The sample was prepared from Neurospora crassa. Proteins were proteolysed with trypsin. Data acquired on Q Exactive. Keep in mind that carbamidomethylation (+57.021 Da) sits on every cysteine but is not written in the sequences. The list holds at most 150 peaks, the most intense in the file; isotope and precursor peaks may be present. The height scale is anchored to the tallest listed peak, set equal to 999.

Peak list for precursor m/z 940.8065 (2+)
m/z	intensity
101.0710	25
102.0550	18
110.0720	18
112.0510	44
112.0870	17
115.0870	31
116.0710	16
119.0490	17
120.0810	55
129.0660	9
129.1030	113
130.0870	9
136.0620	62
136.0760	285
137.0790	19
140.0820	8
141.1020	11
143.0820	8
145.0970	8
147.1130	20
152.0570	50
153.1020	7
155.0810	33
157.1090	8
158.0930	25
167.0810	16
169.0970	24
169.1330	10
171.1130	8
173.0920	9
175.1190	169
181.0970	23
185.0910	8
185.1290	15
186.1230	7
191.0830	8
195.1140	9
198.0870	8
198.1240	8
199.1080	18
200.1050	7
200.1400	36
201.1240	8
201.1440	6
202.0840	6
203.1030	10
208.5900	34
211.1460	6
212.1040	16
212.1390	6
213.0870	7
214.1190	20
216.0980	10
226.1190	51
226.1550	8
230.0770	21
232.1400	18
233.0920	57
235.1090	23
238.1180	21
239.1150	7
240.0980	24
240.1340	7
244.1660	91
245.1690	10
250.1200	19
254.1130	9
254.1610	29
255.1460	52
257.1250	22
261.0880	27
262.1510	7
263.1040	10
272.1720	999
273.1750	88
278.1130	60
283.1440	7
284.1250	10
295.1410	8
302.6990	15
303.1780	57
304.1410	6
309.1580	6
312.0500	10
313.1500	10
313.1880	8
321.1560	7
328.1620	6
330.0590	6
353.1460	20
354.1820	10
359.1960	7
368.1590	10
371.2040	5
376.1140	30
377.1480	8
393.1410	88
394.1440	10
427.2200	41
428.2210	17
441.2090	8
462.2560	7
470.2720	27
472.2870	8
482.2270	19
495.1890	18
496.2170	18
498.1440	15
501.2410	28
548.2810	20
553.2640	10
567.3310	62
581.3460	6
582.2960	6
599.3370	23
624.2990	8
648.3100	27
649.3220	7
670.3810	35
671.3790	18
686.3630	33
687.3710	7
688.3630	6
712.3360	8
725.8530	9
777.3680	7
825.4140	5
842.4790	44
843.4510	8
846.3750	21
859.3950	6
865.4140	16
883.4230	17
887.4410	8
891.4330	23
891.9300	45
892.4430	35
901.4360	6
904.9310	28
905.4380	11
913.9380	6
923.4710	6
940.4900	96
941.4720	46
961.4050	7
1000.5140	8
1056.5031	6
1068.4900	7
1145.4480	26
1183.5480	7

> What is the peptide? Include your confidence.
YNDFDS[Phospho]DS[Phospho]EFGGDPR [secure]

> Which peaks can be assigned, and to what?
175.1190,y1
272.1720,y2
501.2410,y5
648.3100,y6
278.1130,b2
393.1410,b3
157.1090,y1-H2O
158.0930,y1-NH3
254.1610,y2-H2O
255.1460,y2-NH3
846.3750,y8-H3PO4
961.4050,y9-H3PO4
261.0880,b2-NH3
376.1140,b3-NH3
250.1200,a2
185.0910,internal DP-CO
202.0840,internal ND-CO
213.0870,internal DP
230.0770,internal ND
235.1090,internal DF-CO
263.1040,internal DF
377.1480,internal NDF
102.0550,Imm-E
112.0870,Imm-R-NH3
120.0810,Imm-F
136.0760,Imm-Y
137.0790,Imm-Y M+1
273.1750,y2 M+1
394.1440,b3 M+1

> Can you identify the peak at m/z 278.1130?
It is b2 at m/z 278.1130: the first 2 residues (YN), charge 1+.

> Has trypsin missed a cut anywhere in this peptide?
None were missed.